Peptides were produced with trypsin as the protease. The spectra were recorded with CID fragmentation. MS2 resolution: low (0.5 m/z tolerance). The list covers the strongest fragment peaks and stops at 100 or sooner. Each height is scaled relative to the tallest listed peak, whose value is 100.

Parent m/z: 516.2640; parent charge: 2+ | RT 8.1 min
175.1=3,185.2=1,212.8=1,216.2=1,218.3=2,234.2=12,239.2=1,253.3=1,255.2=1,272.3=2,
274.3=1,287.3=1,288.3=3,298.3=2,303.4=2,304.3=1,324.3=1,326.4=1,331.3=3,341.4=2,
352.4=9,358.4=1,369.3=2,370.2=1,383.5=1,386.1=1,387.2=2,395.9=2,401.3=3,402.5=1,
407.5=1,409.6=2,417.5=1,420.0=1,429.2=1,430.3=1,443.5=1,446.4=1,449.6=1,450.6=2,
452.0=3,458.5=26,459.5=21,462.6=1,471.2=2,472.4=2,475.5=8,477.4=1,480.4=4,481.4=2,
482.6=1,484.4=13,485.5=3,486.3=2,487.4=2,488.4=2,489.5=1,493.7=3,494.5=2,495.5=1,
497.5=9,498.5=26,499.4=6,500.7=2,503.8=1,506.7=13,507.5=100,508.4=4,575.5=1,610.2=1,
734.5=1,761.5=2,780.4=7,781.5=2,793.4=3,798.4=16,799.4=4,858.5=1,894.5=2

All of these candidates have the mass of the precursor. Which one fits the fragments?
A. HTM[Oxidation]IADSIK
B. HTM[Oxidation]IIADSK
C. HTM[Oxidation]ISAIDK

B

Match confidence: 0.99
Peak assignments: {"507.5": "precursor-H2O++", "798.4": "b7", "234.2": "y2", "780.4": "b7-H2O", "799.4": "b7 isotope", "331.3": "y3-H2O", "793.4": "y7", "471.2": "a4", "781.5": "b7-H2O isotope"}